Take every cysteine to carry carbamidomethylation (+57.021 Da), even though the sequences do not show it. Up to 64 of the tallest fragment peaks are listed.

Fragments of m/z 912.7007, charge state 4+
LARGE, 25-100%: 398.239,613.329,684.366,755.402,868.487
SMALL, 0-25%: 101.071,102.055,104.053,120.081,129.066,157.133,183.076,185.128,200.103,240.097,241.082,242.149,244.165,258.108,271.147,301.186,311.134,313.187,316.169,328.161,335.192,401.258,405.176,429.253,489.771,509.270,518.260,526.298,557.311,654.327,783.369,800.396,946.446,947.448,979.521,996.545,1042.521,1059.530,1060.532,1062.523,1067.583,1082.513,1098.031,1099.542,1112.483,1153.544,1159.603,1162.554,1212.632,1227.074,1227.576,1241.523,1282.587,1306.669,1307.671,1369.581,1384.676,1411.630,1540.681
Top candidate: LAMLQNELEGLGDIFHPMNAEEQAQLAASQPGPK - very high
Modifications: none; Explained intensity: 84%; Backbone bonds with an ion: 23 of 33; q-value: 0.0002; Protein: Perilipin-4 (PLIN4, Q96Q06); Residues: 1149-1182; Neutral mass: 3646.774 Da
Assignments:
101.071,Q immonium
102.055,E immonium
104.053,M immonium
120.081,F immonium
157.133,a2
185.128,b2
200.103,QA internal
240.097,EQ-H2O internal
242.149,LQ internal
244.165,y2
258.108,EQ internal
301.186,y3
313.187,AQL internal
316.169,b3
328.161,QAQ internal
398.239,y4
401.258,a4
429.253,b4
489.771,y10-H2O^2
509.270,y5-NH3
526.298,y5
557.311,b5
613.329,y6
654.327,b6-NH3
684.366,y7
755.402,y8
783.369,b7-NH3
800.396,b7
868.487,y9
979.521,y10-NH3
996.545,y10
1042.521,b9
1062.523,b19^2
1067.583,y11
1082.513,b10-NH3
1098.031,b20^2
1099.542,b10
1153.544,b21-H2O^2
1162.554,b21^2
1212.632,b11
1227.074,b22^2
1227.576,b22^2 13C
1282.587,b23-NH3^2
1306.669,y13-H2O
1307.671,y13-H2O 13C
1384.676,b13

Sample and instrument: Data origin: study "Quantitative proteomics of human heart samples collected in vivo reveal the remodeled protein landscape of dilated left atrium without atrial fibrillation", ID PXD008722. The biological material was derived from Homo sapiens. Sample details: material: right atrium biopsy; clinical group: mitral valve regurgitation; fraction: 3. Digestion of the proteins employed trypsin. Instrument: Q Exactive; fragmentation: HCD.